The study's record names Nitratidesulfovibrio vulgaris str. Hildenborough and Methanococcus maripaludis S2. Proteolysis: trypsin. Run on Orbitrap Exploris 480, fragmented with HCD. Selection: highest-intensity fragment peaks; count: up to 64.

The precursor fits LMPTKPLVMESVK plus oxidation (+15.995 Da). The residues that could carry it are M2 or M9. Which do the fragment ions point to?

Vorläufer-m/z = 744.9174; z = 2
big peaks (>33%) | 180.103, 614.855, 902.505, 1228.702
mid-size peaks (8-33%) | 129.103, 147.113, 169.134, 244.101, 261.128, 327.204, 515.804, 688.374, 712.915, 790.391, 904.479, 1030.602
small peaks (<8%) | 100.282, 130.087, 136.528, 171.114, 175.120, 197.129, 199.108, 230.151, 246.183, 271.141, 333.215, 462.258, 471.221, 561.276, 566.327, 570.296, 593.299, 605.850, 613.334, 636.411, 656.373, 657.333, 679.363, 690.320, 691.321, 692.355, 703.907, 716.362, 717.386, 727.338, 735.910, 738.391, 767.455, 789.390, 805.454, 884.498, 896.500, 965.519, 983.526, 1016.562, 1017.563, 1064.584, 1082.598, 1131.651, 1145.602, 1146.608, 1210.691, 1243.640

The site turns out to be M2: LM[Oxidation]PTKPLVMESVK. Localization to M2 is in line with y11^2 at 614.855, y8 at 902.505 and y11 at 1228.702; localization to M9 is not.

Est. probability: 99%
Annotated peaks:
129.103	y1-H2O
130.087	y1-NH3
147.113	y1
171.114	internal PT-CO
197.129	b2-CH4SO
199.108	internal PT
230.151	internal TK
246.183	y2
261.128	b2
327.204	internal PTK
333.215	y3
462.258	y4
515.804	y9^2
566.327	y10^2
570.296	b5-NH3
593.299	y5
605.850	y11-H2O^2
614.855	y11^2
636.411	internal PTKPLV
656.373	y12-CH4SO^2
657.333	internal PLVMES
679.363	y12-H2O^2
688.374	y12^2
712.915	parent-CH4SO^2
735.910	parent-H2O^2
805.454	y7
884.498	y8-H2O
902.505	y8
1030.602	y9
1131.651	y10
1210.691	y11-H2O
1228.702	y11
1243.640	b11
Apparently also in the isolation window: AAAGAEIIVEGNGASR, 2+, precursor 743.39. Ions: y1 175.120, b4 271.141, b6 471.221, y6 561.276, y7 690.320, y8 789.390